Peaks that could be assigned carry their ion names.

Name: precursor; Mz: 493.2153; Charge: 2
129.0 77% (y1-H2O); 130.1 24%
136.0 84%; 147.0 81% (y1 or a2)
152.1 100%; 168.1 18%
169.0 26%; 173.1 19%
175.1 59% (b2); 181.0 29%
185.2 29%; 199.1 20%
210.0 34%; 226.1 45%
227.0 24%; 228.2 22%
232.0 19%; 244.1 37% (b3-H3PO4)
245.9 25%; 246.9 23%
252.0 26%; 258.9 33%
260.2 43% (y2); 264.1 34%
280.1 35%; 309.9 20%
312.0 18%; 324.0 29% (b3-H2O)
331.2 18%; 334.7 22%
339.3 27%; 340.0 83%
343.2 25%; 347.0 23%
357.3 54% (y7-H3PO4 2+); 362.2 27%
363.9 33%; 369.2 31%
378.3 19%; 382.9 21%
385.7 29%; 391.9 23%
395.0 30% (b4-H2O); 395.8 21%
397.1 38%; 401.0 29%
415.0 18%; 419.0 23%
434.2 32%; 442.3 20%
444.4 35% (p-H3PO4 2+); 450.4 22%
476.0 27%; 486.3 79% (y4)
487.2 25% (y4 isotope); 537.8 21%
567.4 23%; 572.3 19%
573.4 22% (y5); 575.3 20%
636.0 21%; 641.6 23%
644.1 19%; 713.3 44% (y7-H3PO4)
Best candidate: SSS[+79.9663]ASPELK
P(correct): 95%
Other candidates: nothing close
Modifications: phosphorylation on S3
Formula: C37H65N10O19P
Monoisotopic mass: 984.4165 Da
Error: -0.5 ppm
Explained intensity: 29%
Source protein: Serine/arginine repetitive matrix protein 2 (Srrm2, Q8BTI8)
Organism: Mus musculus

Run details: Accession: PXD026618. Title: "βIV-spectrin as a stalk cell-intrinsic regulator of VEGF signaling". Organism: Mus musculus. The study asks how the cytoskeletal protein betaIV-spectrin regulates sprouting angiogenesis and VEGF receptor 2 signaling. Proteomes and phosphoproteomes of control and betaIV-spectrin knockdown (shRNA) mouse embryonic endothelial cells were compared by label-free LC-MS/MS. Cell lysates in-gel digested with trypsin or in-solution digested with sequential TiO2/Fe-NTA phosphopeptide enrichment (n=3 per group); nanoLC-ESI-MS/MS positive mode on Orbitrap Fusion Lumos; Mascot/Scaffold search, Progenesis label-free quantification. Recorded for this sample: material: endothelial cells; extract: phosphopeptide enrichment, TiO2. The instrument was Orbitrap Fusion Lumos. Fragment masses are of low resolution, good to about 0.5 m/z.